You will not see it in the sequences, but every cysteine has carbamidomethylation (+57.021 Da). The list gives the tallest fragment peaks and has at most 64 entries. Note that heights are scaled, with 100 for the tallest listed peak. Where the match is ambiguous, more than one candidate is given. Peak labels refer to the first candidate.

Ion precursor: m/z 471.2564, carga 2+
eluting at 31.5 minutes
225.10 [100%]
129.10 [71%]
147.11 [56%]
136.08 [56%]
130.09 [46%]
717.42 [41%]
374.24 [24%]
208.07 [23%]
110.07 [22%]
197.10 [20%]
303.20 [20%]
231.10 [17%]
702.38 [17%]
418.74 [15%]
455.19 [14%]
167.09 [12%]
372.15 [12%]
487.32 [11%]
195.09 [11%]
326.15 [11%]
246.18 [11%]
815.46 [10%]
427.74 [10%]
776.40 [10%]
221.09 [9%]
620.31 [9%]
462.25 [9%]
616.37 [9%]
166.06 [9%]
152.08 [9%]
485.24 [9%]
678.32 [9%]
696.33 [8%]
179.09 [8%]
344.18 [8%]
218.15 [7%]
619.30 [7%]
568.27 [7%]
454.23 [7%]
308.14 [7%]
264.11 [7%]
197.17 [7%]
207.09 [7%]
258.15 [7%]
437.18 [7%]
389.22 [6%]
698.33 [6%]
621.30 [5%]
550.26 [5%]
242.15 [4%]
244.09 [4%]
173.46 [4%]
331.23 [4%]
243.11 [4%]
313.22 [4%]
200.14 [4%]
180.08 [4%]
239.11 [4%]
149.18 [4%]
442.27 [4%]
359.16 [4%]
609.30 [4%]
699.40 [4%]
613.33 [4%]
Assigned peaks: y1 +K = 147.11; y2 +V = 246.18; y3 +G = 303.20; y4 +A = 374.24; y5 +I = 487.32; y6 +E = 616.37; y7 +T = 717.42; y8^2 +H = 427.74; b2 +SH = 225.10; b3 +T = 326.15; b4 +E = 455.19; b5 +I = 568.27; b7 +AG = 696.33; y1-H2O = 129.10; y1-NH3 = 130.09; y7-H2O = 699.40; y8-H2O^2 = 418.74; b2-H2O = 207.09; b3-H2O = 308.14; b4-H2O = 437.18; b5-H2O = 550.26; b6-H2O = 621.30; b7-H2O = 678.32; a2 = 197.10; precursor-H2O^2 = 462.25; int TE = 231.10; int HT = 239.11; int IAG = 242.15; int TEI = 344.18; immonium H = 110.07
Best hit: SHTEIAGVK (prob. 99%)
Molecular formula: C40H68N12O14 | Mass error: +0.5 ppm | Intensity explained: 65% | Bonds covered: 8 of 8 | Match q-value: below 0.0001 | Protein match: Phosphoglucomutase/phosphomannomutase, alpha/beta/alpha domain II (pgm, D5RAG9) | Protein's organism: Fusobacterium nucleatum | Observed mass: 940.498 Da

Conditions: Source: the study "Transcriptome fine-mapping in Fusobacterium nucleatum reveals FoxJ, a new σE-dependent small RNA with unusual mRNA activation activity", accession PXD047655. Taxonomy: Fusobacterium nucleatum subsp. nucleatum ATCC 23726. The sample: strain: ATCC 23726; material: cells; genome: NZ_CP028109.1. The digest was prepared with trypsin. MS/MS on Orbitrap Fusion, fragmentation by HCD.